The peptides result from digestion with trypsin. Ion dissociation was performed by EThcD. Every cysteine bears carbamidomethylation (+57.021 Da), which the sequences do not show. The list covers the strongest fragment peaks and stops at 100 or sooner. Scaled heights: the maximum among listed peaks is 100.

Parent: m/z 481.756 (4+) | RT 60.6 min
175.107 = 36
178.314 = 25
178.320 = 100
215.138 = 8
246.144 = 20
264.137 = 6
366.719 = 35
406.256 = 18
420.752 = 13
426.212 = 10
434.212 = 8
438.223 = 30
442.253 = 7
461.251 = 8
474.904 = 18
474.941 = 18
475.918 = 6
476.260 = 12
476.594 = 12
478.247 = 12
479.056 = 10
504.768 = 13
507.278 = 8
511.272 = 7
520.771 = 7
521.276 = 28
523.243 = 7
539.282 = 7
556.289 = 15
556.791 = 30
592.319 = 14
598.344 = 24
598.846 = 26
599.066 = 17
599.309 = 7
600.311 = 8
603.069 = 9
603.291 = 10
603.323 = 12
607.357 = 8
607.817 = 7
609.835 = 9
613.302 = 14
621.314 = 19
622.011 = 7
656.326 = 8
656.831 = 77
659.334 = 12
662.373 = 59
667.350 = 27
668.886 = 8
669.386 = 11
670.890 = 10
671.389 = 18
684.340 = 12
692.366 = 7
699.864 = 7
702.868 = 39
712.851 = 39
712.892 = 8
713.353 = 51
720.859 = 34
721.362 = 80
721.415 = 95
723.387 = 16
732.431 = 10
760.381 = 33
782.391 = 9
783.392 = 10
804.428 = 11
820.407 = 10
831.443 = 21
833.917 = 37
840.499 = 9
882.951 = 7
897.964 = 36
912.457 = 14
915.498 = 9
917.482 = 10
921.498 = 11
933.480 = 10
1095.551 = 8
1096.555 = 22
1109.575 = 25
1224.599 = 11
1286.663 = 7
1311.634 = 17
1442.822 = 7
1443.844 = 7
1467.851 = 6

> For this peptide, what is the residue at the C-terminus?
Lysine, written K.

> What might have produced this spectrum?
VM[Oxidation]RPFVTGSIPDADFKK
Probability correct: 99%
Competing matches: none

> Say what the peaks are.
264.14: c2, 406.26: z3, 461.25: c8++, 504.77: c9++, 539.28: y10++, 592.32: z5, 609.84: c11++, 667.35: c12++, 702.87: c13++, 760.38: c14++, 831.44: z15++, 833.92: c15++, 897.96: c16++, 915.50: y8-H2O, 917.48: z8, 921.50: c8

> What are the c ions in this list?
c2, c8, c9, c11, c12, c13, c14, c15 and c16.

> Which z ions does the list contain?
z3, z5, z8 and z15.

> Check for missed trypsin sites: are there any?
No cut occurred after K16, so the count is 1.

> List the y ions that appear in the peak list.
y10.